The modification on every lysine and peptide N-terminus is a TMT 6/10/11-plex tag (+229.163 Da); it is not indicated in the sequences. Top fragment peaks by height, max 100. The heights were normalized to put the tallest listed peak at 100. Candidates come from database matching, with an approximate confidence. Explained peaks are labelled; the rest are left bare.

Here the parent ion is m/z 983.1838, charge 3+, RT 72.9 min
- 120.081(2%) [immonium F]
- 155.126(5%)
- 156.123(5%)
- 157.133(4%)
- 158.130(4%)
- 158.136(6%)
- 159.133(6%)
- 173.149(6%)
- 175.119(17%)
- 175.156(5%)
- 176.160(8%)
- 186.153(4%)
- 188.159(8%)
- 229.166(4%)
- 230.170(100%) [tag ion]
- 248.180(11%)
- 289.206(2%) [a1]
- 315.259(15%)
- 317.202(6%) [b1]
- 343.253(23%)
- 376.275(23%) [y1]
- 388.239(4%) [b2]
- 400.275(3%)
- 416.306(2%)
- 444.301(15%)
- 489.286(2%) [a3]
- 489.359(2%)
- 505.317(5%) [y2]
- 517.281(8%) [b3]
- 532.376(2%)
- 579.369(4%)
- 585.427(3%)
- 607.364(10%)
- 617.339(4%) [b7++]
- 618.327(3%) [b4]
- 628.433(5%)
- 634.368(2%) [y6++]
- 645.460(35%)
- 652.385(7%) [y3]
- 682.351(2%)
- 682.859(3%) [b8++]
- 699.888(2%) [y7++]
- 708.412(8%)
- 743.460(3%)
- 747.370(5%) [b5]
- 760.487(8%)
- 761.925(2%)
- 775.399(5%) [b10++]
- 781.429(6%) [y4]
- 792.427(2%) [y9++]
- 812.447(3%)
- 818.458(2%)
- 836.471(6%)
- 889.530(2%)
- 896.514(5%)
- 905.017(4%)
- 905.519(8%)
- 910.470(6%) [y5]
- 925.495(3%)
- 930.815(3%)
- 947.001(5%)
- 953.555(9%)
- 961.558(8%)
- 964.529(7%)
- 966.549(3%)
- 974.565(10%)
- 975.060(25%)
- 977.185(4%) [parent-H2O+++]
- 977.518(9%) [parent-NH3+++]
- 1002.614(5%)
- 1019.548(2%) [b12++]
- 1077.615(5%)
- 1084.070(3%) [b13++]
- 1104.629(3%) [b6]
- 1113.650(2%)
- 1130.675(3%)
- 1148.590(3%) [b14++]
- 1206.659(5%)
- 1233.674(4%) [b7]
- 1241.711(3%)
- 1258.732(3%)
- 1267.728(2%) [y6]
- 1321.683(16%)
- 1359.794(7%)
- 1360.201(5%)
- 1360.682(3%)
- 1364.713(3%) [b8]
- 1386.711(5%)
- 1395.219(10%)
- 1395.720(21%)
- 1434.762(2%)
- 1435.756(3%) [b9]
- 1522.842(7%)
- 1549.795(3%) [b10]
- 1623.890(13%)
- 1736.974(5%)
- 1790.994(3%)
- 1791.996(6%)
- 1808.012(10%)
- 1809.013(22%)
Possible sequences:
* SAETEKEMANMKEEFEK (0.99)
Modifications: only the fixed ones
Formula: C116[13C]16H215N25[15N]4O41S2
Calculated monoisotopic mass: 2946.5490 Da
Mass error: -6.6 ppm
Cleavages seen: 16 of 16
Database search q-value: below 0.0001
Protein match: Myosin-1 (MYH1, Q8MJV0)
Protein positions: 845-861
Probably mixed in: LTYTQQLEDLKR/2 at m/z 983.57, with 175.119 y1, 444.301 b2, 532.376 y2, 607.364 b3, 645.460 y3, 708.412 b4, 760.487 y4, 836.471 b5, 889.530 y5, 964.529 b6, 1002.614 y6, 1077.615 b7, 1130.675 y7, 1206.659 b8, 1258.732 y8, 1321.683 b9, 1434.762 b10, 1522.842 y10, 1623.890 y11

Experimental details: The sample comes from Equus caballus. The study asks which muscle proteins and pathways underlie susceptibility to recurrent exertional rhabdomyolysis in Thoroughbred racehorses. Gluteus medius biopsies from race-trained mares taken after exercise were compared between healthy controls and RER-susceptible horses (between episodes) by TMT-labelled quantitative proteomics; dantrolene-treated susceptible horses were studied by RNA-seq. The single deposited run is a merged TMT11 multiplex containing all samples. Sample conditions: strain: Thoroughbred; material: gluteus medius muscle; mixed groups: 5 RER-susceptible and 5 control horses in one TMT11 multiplex. Digestion protease: trypsin. The data come from Q Exactive HF.